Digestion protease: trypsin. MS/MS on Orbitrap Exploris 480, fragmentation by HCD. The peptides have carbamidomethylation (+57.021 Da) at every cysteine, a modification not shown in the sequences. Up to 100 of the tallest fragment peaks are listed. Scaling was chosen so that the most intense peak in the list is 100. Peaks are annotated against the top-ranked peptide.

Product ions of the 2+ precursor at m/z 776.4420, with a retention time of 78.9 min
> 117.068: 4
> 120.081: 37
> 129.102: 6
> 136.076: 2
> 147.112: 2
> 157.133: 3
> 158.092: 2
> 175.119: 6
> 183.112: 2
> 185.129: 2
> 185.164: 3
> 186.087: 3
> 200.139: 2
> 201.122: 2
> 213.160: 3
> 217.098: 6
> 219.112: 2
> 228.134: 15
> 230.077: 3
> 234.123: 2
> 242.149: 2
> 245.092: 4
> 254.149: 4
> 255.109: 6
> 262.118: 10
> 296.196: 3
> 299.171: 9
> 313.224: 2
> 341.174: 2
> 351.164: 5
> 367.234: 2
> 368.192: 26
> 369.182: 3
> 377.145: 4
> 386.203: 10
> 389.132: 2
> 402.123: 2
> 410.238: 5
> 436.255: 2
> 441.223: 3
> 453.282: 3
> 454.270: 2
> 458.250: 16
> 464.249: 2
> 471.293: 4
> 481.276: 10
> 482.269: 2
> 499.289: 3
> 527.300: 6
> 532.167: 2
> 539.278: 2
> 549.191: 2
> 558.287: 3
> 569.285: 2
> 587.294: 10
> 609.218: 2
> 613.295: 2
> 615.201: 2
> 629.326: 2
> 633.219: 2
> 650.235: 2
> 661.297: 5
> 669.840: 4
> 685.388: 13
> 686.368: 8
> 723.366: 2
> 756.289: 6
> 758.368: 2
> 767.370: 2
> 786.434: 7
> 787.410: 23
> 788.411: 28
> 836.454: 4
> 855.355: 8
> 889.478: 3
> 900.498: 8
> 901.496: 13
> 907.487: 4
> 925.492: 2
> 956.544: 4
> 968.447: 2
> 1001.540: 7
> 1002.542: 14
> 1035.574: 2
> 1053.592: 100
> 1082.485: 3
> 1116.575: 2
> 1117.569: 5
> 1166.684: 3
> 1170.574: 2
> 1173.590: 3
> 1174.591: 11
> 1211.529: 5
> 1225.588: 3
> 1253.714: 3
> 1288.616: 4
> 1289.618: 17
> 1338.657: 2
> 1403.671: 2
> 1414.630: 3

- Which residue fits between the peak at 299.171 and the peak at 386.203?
  Between the peaks lies a gap of 87.032, matching serine (S), for which the residue mass is 87.032.

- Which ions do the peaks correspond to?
  y(1) at 147.112; y(6) at 685.388; y(7) at 786.434; y(9) at 956.544; y(10) at 1053.592; y(10)²⁺ at 527.300; y(11) at 1166.684; y(12) at 1253.714; b(2) at 228.134; b(3) at 299.171; b(4) at 386.203; b(5) at 499.289; y(1)-H2O at 129.102; y(2)-NH3 at 201.122; y(3)-H2O at 313.224; y(10)-H2O at 1035.574; b(4)-H2O at 368.192; b(5)-H2O at 481.276; a(2) at 200.139; a(5) at 471.293; int. PQELA at 539.278

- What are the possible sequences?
    LNASIPGITPQELAK (0.99)
Probable co-eluting peptide: FNDGDTITVEPWR/2 at m/z 775.36, with y(1) at 175.119; b(2) at 262.118; b(3) at 377.145; y(3) at 458.250; b(5) at 549.191; y(4) at 587.294; y(6) at 787.410; y(7) at 900.498; y(8) at 1001.540; y(9) at 1116.575; y(10) at 1173.590; y(11) at 1288.616